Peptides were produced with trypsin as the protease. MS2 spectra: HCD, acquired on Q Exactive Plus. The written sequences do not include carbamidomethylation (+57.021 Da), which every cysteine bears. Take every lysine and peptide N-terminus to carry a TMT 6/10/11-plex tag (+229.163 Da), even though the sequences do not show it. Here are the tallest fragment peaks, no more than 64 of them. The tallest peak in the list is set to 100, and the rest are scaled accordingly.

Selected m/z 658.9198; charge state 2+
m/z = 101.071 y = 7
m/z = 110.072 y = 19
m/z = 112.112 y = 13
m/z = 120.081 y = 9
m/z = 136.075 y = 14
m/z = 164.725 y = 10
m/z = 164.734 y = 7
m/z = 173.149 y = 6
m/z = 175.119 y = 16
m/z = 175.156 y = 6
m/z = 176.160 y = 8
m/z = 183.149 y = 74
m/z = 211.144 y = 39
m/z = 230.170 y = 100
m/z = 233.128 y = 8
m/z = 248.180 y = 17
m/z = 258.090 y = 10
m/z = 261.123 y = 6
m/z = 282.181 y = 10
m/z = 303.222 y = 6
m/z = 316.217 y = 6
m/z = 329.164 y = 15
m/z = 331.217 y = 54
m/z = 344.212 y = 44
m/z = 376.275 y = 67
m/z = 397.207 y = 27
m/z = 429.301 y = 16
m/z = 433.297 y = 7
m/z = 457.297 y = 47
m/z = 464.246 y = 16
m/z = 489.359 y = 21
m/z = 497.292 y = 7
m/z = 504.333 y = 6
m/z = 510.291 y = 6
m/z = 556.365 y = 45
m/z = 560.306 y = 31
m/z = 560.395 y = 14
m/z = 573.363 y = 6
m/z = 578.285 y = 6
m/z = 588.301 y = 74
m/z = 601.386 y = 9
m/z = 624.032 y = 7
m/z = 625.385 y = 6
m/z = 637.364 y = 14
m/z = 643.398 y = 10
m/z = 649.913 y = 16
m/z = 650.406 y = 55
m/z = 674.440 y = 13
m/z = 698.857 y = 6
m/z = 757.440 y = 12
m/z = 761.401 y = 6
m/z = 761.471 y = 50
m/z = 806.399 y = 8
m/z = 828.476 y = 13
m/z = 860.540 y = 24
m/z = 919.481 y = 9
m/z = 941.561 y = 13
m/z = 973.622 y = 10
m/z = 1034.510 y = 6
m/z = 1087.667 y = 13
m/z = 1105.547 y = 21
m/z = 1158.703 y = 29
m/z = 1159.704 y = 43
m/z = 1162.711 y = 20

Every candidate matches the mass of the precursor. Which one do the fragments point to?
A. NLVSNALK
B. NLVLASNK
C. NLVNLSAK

Answer: A

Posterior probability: 99%
Fragment matches:
- 376.275: y1
- 489.359: y2
- 560.395: y3
- 674.440: y4
- 761.471: y5
- 860.540: y6
- 973.622: y7
- 344.212: b1
- 457.297: b2
- 556.365: b3
- 643.398: b4
- 757.440: b5
- 828.476: b6
- 941.561: b7
- 625.385: b4-H2O
- 316.217: a1
- 429.301: a2
- 649.913: precursor-H2O²⁺
- 650.406: precursor-NH3²⁺
- 230.170: intact tag